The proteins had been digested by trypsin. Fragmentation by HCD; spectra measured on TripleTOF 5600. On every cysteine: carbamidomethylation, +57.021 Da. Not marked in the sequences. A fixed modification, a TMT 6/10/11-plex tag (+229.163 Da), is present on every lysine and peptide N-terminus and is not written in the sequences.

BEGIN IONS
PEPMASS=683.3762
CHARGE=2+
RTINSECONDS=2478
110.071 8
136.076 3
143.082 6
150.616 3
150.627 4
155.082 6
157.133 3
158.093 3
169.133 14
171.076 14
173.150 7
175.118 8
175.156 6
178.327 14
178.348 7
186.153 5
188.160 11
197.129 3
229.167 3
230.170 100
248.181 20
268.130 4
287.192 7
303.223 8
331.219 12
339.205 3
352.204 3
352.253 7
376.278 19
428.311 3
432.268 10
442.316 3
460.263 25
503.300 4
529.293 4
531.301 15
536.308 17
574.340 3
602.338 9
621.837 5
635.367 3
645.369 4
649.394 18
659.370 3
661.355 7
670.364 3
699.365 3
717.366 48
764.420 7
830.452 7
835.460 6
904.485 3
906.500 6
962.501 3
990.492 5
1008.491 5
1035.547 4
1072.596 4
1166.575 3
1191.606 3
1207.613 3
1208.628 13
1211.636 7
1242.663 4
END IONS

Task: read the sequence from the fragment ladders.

For the precursor at m/z 683.3762 in charge state 2+, the neutral mass is 1364.738 Da.

y series, reading in from the C-terminus, initial value water plus a proton (19.018):
y1 376.278: +357.260 = K(+229.16)
y2 536.308: +160.030 = C(+57.02)
y3 649.394: +113.086 = L/I
y4 764.420: +115.026 = D
y5 835.460: +71.040 = A
y6 906.500: +71.040 = A
y7 1035.547: +129.047 = E
Last y ion to whole peptide (MH+): 330.20 = T with the terminal +229.16

From a start of one proton (1.007), the b ions read from the N-terminal end:
b1 331.219: +330.212 = T with the terminal +229.16
b2 460.263: +129.044 = E
b3 531.301: +71.038 = A
b4 602.338: +71.037 = A
b5 717.366: +115.028 = D
b6 830.452: +113.086 = L/I
b7 990.492: +160.040 = C(+57.02)
Delta mass, final b ion to full peptide (MH+ minus water): 357.24 = K(+229.16)

The matched peptide reads TEAADLCK and has a calculated mass of 1364.738 Da. The mass differences alone cannot distinguish L from I.

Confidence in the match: confident
Annotation: 376.278: y1; 536.308: y2; 649.394: y3; 764.420: y4; 835.460: y5; 906.500: y6; 1035.547: y7; 331.219: b1; 460.263: b2; 531.301: b3; 602.338: b4; 717.366: b5; 830.452: b6; 990.492: b7; 303.223: a1; 432.268: a2; 574.340: a4; 230.170: intact tag